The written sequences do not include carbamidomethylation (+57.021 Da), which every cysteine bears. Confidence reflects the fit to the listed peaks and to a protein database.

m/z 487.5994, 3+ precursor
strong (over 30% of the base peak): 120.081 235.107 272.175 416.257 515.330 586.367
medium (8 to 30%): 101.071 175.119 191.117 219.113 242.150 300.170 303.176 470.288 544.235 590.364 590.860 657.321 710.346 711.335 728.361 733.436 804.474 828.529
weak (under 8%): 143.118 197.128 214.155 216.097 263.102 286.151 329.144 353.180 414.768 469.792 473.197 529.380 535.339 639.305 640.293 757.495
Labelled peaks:
101.071  immonium Q
120.081  immonium F
175.119  y1
191.117  int(AF-CO)
214.155  int(LQ-CO)
216.097  b2
219.113  int(AF)
242.150  int(LQ)
286.151  y2-NH3
303.176  y2
329.144  int(QEA)
416.257  y3
473.197  b4
515.330  y4
544.235  b5
586.367  y5
639.305  b6-H2O
640.293  b6-NH3
657.321  b6
710.346  b7-H2O
711.335  b7-NH3
728.361  b7
733.436  y6
804.474  y7
Candidate: NTQEALAFAVLQR
Confidence in the match: 99%
Could also be: none close
Mods: none
Elemental formula: C64H105N19O20
Theoretical neutral mass: 1459.7783 Da
Precursor mass error: -1.3 ppm
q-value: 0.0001

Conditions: Derived from Psylliodes chrysocephalus. Conditions of this sample: material: whole body, adult females (pool of 4). Digestion was done with trypsin. Spectra were recorded on Q Exactive using HCD fragmentation.